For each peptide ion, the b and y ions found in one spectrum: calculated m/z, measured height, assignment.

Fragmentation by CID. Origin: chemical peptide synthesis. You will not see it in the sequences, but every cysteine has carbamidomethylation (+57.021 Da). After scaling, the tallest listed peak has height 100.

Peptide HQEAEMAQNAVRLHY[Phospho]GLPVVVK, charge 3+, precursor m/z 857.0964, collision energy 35
ion at 246.1812, 2 <y2+>
ion at 266.1248, 13 <b2+>
ion at 327.7311, 1 <y6++>
ion at 345.2496, 12 <y3+>
ion at 363.6474, 1 <b6++>
ion at 395.1674, 7 <b3+>
ion at 399.1660, 1 <b7++>
ion at 444.3181, 2 <y4+>
ion at 466.2045, 7 <b4+>
ion at 477.7566, 3 <y8++>
ion at 520.2167, 1 <b9++>
ion at 541.3708, 21 <y5+>
ion at 546.2861, 4 <y9++>
ion at 555.7353, 2 <b10++>
ion at 595.2471, 9 <b5+>
ion at 602.8281, 4 <y10++>
ion at 605.2695, 1 <b11++>
ion at 654.4549, 4 <y6+>
ion at 680.8787, 10 <y11++>
ion at 683.3201, 16 <b12++>
ion at 711.4763, 11 <y7+>
ion at 726.2875, 12 <b6+>
ion at 730.4129, 12 <y12++>
ion at 739.8621, 19 <b13++>
ion at 765.9315, 24 <y13++>
ion at 797.3246, 11 <b7+>
ion at 808.3915, 40 <b14++>
ion at 822.9529, 15 <y14++>
ion at 886.9822, 2 <y15++>
ion at 922.5007, 25 <y16++>
ion at 925.3832, 5 <b8+>
ion at 929.9064, 6 <b15++>
ion at 954.5060, 9 <y8+>
ion at 958.4171, 12 <b16++>
ion at 988.0210, 25 <y17++>
ion at 1014.9591, 100 <b17++>
ion at 1039.4261, 11 <b9+>
ion at 1052.5422, 13 <y18++>
ion at 1063.4855, 7 <b18++>
ion at 1088.0608, 47 <y19++>
ion at 1091.5649, 11 <y9+>
ion at 1110.4633, 2 <b10+>
ion at 1113.0197, 41 <b19++>
ion at 1152.5822, 80 <y20++>
ion at 1162.5540, 35 <b20++>
ion at 1204.6489, 7 <y10+>
ion at 1209.5317, 21 <b11+>
ion at 1212.0881, 15 <b21++>
ion at 1216.6115, 4 <y21++>
ion at 1365.6328, 1 <b12+>
ion at 1478.7169, 2 <b13+>

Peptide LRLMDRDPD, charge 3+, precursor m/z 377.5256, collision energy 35
ion at 134.0448, 4 <y1+>
ion at 231.0975, 14 <y2+>
ion at 257.6621, 4 <b4++>
ion at 270.1924, 6 <b2+>
ion at 309.1299, 3 <y5++>
ion at 315.1756, 6 <b5++>
ion at 346.1245, 8 <y3+>
ion at 383.2765, 7 <b3+>
ion at 393.2262, 14 <b6++>
ion at 431.1922, 6 <y7++>
ion at 450.7396, 100 <b7++>
ion at 499.2660, 41 <b8++>
ion at 502.2256, 6 <y4+>
ion at 509.2427, 9 <y8++>
ion at 514.3170, 6 <b4+>
ion at 617.2526, 23 <y5+>

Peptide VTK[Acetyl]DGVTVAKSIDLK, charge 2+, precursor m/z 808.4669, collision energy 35
ion at 260.1969, 32 <y2+>
ion at 371.2289, 6 <b3+>
ion at 372.2003, 1 <b7++>
ion at 375.2238, 12 <y3+>
ion at 387.7396, 3 <y7++>
ion at 437.2738, 2 <y8++>
ion at 457.2531, 2 <b9++>
ion at 486.2558, 22 <b4+>
ion at 488.3079, 8 <y4+>
ion at 521.3006, 1 <b10++>
ion at 537.3319, 1 <y10++>
ion at 543.2773, 7 <b5+>
ion at 564.8166, 1 <b11++>
ion at 565.8426, 8 <y11++>
ion at 575.3399, 32 <y5+>
ion at 621.3586, 5 <b12++>
ion at 623.3561, 6 <y12++>
ion at 642.3457, 16 <b6+>
ion at 678.8721, 8 <b13++>
ion at 703.4349, 27 <y6+>
ion at 708.4089, 71 <y13++>
ion at 735.4141, 12 <b14++>
ion at 743.3934, 11 <b7+>
ion at 758.9327, 41 <y14++>
ion at 774.4720, 43 <y7+>
ion at 842.4618, 8 <b8+>
ion at 873.5404, 23 <y8+>
ion at 913.4989, 8 <b9+>
ion at 974.5881, 67 <y9+>
ion at 1041.5939, 5 <b10+>
ion at 1073.6565, 9 <y10+>
ion at 1128.6259, 7 <b11+>
ion at 1130.6780, 69 <y11+>
ion at 1241.7100, 9 <b12+>
ion at 1245.7048, 29 <y12+>
ion at 1356.7369, 100 <b13+>
ion at 1415.8104, 4 <y13+>
ion at 1469.8210, 13 <b14+>

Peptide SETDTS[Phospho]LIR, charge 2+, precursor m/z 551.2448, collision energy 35
ion at 175.1190, 15 <y1+>
ion at 217.0819, 46 <b2+>
ion at 288.2030, 13 <y2+>
ion at 318.1296, 10 <b3+>
ion at 392.6837, 2 <y6++>
ion at 401.2871, 7 <y3+>
ion at 433.1565, 8 <b4+>
ion at 443.2075, 30 <y7++>
ion at 507.7288, 9 <y8++>
ion at 534.2042, 28 <b5+>
ion at 568.2855, 11 <y4+>
ion at 669.3331, 18 <y5+>
ion at 701.2026, 2 <b6+>
ion at 784.3600, 23 <y6+>
ion at 814.2866, 3 <b7+>
ion at 885.4077, 100 <y7+>
ion at 927.3707, 6 <b8+>